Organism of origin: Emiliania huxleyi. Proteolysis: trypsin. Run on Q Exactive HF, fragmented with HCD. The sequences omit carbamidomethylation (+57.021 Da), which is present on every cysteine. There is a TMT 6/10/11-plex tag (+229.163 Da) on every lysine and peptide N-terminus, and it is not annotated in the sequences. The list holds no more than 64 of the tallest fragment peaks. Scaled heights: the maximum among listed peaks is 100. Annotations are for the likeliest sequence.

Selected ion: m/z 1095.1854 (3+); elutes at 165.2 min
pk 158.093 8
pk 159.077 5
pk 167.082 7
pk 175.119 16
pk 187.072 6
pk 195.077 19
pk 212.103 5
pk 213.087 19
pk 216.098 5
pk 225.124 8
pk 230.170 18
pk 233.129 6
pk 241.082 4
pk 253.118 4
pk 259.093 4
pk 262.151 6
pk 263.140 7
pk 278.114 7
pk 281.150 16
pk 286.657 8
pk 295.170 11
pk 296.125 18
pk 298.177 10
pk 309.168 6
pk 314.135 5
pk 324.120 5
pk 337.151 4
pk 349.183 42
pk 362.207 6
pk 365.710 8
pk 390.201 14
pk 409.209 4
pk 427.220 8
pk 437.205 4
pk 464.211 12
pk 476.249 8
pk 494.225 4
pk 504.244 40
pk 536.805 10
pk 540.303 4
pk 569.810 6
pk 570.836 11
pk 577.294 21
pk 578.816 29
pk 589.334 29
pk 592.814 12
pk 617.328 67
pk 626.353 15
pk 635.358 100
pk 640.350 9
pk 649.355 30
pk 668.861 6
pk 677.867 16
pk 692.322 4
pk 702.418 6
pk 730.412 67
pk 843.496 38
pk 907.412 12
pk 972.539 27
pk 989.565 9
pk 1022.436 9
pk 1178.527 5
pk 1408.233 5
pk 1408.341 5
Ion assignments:
617.328  b3
730.412  b4
349.183  y3
504.244  b2
843.496  b5
589.334  a3
972.539  b6
577.294  y5
230.170  cleaved tag
175.119  y1
390.201  b1
907.412  y8
464.211  y4
1022.436  y9
476.249  a2
158.093  y1-NH3
702.418  a4
187.072  int GE
262.151  y2
362.207  a1
216.098  int NT
1178.527  y11
159.077  int TG
692.322  y6
241.082  int EE-H2O
259.093  int EE
Peptide call: CNILLEM[Oxidation]ELGVTGGEEDGVDNTDIDSSR
Estimated probability: 90%
Mods: oxidation on M7 | Elemental formula: C130[13C]4H220N35[15N]O55S2 | Theoretical neutral mass: 3282.5071 Da | Precursor mass error: +8.3 ppm | Intensity explained: 51% | Bond coverage: 15 of 27 | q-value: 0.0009